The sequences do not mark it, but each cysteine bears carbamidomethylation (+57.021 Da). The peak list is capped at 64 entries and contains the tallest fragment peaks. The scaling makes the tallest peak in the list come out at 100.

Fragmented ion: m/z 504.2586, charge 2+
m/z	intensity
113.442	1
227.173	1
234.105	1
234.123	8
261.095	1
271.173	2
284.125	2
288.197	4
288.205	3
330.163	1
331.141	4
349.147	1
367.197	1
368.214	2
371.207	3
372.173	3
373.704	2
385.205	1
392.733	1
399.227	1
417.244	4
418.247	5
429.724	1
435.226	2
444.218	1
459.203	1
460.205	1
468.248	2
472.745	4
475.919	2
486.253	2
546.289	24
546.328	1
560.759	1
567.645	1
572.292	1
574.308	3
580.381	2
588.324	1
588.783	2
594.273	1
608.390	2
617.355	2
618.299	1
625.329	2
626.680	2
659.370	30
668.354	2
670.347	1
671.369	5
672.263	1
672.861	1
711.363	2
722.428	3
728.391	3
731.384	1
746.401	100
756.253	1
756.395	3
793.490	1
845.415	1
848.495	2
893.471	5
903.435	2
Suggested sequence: NFSLLNVSN
Confidence: 35%
Alternatives: YPSLELER as its M+1 isotope 15%; anything else 50%
Measured neutral mass: 1006.503 Da
Ion assignments (top candidate):
ion	m/z
int(LL)	227.17
a2	234.12
b3-H2O	331.14
b3	349.15
b4-H2O	444.22
y5	546.29
y6	659.37
y7-H2O	728.39
y7	746.40
y8	893.47

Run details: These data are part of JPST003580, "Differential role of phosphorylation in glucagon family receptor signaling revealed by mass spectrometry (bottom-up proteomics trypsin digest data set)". Source organism: Homo sapiens. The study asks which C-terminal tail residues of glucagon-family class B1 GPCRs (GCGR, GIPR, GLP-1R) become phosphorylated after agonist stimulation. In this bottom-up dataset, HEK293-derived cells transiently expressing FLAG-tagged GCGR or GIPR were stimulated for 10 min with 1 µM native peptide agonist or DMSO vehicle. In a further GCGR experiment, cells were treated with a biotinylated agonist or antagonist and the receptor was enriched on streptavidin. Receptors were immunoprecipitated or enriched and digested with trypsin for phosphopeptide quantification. Conditions of this sample: strain: FreeStyle 293-F; material: cells; treatment: glucagon (1-29); dose: 1 µM; time: 10 min. Protease used: trypsin.